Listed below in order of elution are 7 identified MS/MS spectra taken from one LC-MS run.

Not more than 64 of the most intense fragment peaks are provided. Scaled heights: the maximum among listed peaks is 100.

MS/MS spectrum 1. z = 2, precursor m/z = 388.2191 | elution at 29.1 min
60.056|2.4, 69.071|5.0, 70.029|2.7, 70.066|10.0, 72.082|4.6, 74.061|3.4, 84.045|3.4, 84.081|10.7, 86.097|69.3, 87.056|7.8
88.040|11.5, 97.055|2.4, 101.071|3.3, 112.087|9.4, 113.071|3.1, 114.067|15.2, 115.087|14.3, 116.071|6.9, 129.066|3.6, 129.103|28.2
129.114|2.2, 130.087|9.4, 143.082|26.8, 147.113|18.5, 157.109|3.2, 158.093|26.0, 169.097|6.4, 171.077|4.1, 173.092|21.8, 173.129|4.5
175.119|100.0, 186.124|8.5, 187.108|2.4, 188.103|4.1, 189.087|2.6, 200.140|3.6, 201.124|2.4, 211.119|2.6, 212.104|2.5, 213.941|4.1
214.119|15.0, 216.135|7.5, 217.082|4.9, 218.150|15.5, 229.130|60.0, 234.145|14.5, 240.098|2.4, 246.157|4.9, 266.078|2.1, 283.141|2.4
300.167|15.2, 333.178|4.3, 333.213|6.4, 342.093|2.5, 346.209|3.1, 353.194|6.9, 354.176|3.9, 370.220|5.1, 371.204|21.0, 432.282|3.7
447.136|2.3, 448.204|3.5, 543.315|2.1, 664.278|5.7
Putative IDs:
#1 NTQVVSK (confidence 90%)
Intensity explained: 19% | Precursor neutral mass: 774.424 Da
What each peak is:
72.08,imm V
74.06,imm T
84.05,imm Q-17
84.08,imm K-17
87.06,a1
101.07,imm Q
129.10,y1-18
130.09,y1-17
147.11,y1
188.10,a2
216.14,y2-18
234.15,y2
333.21,y3
432.28,y4
543.32,y5-17

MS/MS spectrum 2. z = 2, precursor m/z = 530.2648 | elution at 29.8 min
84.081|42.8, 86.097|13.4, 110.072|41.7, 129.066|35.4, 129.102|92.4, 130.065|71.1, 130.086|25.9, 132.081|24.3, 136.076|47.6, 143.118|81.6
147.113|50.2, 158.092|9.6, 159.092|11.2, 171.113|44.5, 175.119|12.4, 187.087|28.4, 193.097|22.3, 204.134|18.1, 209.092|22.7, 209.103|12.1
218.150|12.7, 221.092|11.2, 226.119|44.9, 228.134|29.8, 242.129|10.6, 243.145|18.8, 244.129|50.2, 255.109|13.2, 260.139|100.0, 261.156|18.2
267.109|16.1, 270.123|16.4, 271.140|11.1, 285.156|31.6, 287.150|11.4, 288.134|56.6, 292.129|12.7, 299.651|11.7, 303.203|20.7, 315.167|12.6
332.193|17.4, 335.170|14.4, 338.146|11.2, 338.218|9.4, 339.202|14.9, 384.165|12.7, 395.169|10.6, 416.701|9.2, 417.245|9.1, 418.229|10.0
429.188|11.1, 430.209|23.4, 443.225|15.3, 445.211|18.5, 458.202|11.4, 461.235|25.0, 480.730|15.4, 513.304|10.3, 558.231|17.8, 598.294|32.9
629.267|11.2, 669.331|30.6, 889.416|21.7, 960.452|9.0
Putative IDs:
#1 VAGYAHEQGK (confidence 99%)
Intensity explained: 47% | Precursor neutral mass: 1058.515 Da
What each peak is:
84.08,imm K-17
110.07,imm H
129.10,y1-18
130.09,y1-17
136.08,imm Y
143.12,a2
147.11,y1
171.11,b2
204.13,y2
228.13,b3
292.13,internal AGY
299.65,y5^2
315.17,y3-17
332.19,y3
335.17,y6^2
338.15,internal AHE
395.17,internal HEQ
416.70,y7^2
429.19,internal GYAH
443.23,y4-18
445.21,y8^2
461.24,y4
480.73,y9^2
598.29,y5
669.33,y6
889.42,y8
960.45,y9

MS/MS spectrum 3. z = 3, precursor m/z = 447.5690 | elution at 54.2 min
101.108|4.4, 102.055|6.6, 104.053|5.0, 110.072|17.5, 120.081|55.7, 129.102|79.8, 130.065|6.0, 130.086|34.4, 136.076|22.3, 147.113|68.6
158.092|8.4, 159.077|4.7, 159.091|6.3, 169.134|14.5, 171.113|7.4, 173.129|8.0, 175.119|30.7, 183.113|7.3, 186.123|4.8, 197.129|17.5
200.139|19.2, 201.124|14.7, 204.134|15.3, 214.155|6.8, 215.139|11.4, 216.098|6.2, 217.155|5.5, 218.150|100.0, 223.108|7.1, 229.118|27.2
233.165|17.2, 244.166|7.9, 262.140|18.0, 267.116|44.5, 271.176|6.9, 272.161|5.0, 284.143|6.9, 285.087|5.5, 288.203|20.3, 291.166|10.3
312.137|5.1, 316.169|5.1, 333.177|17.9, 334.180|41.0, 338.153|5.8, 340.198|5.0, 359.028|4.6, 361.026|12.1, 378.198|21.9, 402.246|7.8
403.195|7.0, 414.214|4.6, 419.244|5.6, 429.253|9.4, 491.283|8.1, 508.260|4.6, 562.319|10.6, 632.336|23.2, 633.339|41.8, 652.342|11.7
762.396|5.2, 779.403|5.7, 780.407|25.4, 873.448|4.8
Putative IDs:
#1 KNPPINEEMLR (confidence 90%)
Intensity explained: 9% | Precursor neutral mass: 1339.685 Da
What each peak is:
101.11,a1
102.06,imm E
104.05,imm M
158.09,y1-17
175.12,y1
271.18,y2-17
288.20,y2
340.20,b3
419.24,y3

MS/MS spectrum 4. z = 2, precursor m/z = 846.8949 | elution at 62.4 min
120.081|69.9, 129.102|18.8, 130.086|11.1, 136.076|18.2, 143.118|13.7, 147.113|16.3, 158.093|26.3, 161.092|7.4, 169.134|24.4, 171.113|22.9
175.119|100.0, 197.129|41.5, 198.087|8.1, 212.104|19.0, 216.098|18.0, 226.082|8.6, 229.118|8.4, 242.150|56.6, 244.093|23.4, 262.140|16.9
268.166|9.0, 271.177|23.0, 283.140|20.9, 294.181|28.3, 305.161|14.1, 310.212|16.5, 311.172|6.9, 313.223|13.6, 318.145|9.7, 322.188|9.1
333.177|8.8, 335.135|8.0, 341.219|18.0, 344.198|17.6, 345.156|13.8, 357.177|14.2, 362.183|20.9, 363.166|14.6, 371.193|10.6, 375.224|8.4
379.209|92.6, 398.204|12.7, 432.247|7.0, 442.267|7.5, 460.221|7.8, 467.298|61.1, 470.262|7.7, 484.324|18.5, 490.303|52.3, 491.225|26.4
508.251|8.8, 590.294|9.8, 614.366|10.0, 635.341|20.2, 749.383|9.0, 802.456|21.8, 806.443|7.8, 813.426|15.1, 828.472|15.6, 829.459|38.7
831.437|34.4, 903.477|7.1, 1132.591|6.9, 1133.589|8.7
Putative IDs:
#1 TSFENVEHNPYLDK (confidence 90%)
Intensity explained: 16% | Precursor neutral mass: 1691.775 Da
What each peak is:
120.08,imm F
129.10,y1-18
130.09,y1-17
136.08,imm Y
147.11,y1
161.09,a2
262.14,y2
318.15,b3-18
375.22,y3
508.25,y8^2
635.34,y5
749.38,y6

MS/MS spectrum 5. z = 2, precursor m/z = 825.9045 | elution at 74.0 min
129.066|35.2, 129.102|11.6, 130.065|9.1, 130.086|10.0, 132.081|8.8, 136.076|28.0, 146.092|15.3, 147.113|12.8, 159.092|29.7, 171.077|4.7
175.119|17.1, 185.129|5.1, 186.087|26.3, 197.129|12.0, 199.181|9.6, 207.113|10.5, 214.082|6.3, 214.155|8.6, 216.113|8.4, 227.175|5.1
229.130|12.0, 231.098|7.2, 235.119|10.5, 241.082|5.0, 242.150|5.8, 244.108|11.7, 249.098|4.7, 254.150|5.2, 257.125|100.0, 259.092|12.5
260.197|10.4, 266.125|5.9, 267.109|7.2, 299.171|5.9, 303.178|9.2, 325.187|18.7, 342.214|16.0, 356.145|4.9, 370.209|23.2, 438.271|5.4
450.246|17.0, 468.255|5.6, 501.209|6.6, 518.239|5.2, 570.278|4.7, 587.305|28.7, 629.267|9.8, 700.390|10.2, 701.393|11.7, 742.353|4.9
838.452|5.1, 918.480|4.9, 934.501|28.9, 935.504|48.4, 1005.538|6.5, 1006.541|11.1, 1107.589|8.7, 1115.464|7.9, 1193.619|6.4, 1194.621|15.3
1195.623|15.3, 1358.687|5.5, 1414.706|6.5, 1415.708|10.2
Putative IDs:
#1 SFEHQIEDEYLLK (confidence 90%)
Intensity explained: 13% | Precursor neutral mass: 1649.794 Da
What each peak is:
129.10,y1-18
130.09,y1-17
136.08,imm Y
147.11,y1
207.11,a2
260.20,y2
501.21,b4
629.27,b5
742.35,b6
1115.46,b9

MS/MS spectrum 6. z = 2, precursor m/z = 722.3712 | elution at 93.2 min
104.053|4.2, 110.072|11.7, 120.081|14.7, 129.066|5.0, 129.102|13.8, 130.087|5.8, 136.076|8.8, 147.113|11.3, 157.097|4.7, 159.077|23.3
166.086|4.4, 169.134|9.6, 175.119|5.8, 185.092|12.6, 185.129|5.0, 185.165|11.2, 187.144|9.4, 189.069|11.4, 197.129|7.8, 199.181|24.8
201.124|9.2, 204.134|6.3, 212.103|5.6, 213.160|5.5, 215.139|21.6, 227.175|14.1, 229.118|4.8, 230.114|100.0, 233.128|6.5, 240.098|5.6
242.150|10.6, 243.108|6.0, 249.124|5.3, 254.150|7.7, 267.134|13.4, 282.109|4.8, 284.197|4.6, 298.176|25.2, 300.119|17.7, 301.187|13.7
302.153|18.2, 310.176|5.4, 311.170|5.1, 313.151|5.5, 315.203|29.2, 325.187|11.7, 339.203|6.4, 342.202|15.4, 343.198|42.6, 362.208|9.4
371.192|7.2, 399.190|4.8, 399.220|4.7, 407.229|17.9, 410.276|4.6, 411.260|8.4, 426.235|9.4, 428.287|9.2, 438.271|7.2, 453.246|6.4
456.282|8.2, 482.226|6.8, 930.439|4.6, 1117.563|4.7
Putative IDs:
#1 MGLLVMAYGTPYK (confidence 90%)
Intensity explained: 14% | Precursor neutral mass: 1442.728 Da
What each peak is:
104.05,imm M
129.10,y1-18
130.09,y1-17
136.08,imm Y
147.11,y1
189.07,b2
302.15,b3
310.18,y2
407.23,y3
930.44,y8

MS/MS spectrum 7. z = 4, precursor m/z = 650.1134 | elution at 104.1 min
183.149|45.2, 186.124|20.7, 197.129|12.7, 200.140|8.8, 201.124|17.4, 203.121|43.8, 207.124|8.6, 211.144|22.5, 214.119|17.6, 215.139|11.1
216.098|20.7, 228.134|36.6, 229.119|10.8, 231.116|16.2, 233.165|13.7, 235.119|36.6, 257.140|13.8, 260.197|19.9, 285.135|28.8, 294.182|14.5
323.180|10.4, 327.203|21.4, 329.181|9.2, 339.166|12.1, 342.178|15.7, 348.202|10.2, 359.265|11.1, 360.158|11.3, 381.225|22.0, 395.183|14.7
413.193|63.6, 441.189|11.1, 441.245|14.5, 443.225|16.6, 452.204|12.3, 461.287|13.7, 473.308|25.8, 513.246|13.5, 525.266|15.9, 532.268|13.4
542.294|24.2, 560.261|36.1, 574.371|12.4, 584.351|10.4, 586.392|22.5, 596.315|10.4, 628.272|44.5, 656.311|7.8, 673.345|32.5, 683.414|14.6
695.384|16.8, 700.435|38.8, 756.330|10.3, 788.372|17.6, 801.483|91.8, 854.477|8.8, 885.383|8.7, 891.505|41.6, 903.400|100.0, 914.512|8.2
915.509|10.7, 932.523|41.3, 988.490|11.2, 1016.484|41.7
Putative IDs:
#1 MVELNVYNGIPHLLIPVVTNPHK (confidence 90%)
Intensity explained: 11% | Precursor neutral mass: 2596.424 Da
What each peak is:
203.12,a2
231.12,b2
360.16,b3
381.23,y3
596.32,y5
695.38,y6
891.51,y8
Likely co-fragmented peptide: FQHFIDDIMTNLNVIK, 3+, precursor 650.00. Ions: y2 260.20, y3 359.27, b3 413.19, y4 473.31, b4 560.26, y5 586.39, b5 673.35, y6 700.44, b6 788.37, y7 801.48, b7 903.40, y8 932.52, b8 1016.48

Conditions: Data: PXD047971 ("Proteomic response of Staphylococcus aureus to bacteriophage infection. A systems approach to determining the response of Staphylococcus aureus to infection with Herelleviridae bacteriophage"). The sample material stems from Staphylococcus aureus. Conditions of this sample: strain: SA191REV (sequence type 239); material: cells; medium: LB. Enzymatic digestion was performed using trypsin. Tandem mass spectra were obtained on Q Exactive HF.